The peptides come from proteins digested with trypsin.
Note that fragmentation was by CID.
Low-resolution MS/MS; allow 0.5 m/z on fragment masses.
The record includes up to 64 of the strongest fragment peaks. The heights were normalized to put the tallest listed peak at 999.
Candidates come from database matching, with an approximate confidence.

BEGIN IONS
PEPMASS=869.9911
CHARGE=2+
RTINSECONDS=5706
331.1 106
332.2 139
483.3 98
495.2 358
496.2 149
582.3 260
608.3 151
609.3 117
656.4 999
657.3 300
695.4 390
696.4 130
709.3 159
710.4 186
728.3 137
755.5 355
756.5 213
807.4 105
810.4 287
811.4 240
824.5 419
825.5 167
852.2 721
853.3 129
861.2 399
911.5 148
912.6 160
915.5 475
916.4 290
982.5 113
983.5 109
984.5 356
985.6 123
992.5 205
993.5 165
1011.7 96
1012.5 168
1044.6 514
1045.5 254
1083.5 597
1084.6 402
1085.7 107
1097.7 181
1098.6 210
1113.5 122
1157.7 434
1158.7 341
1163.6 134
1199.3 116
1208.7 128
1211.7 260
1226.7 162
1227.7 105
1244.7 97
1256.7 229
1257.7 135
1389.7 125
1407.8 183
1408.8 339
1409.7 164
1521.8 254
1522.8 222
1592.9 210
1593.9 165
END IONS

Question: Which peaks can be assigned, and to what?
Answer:
* 656.4 = y6
* 1083.5 = b10
* 1044.6 = y9
* 915.5 = y8
* 1157.7 = y10
* 824.5 = b8
* 1084.6 = b10 13C
* 861.2 = precursor-H2O²⁺
* 695.4 = b7
* 984.5 = b9
* 755.5 = y7
* 1158.7 = y10 13C
* 1408.8 = b13
* 657.3 = y6 13C
* 916.4 = y8 13C
* 582.3 = b6
* 1045.5 = y9 13C
* 1521.8 = b14
* 1256.7 = y11
* 1522.8 = b14 13C
* 756.5 = y7 13C
* 1592.9 = b15
* 825.5 = b8 13C
* 1409.7 = b13 13C
* 1257.7 = y11 13C
* 1163.6 = b11-NH3
* 696.4 = b7 13C
* 985.6 = b9 13C
* 331.1 = y3
* 807.4 = b8-NH3
* 483.3 = b5

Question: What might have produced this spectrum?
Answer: GAQLLVLEC(+57.02)VPVELAK (confidence 0.99)

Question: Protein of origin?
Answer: 3-methyl-2-oxobutanoate hydroxymethyltransferase (panB, Q8X929), residues 174 to 189.

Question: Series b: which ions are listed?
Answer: b5, b6, b7, b8, b9, b10, b13, b14 and b15.

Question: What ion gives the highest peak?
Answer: The signal at m/z 656.4 is annotated y6: the last 6 residues (PVELAK), charge 1+.

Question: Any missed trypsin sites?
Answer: None.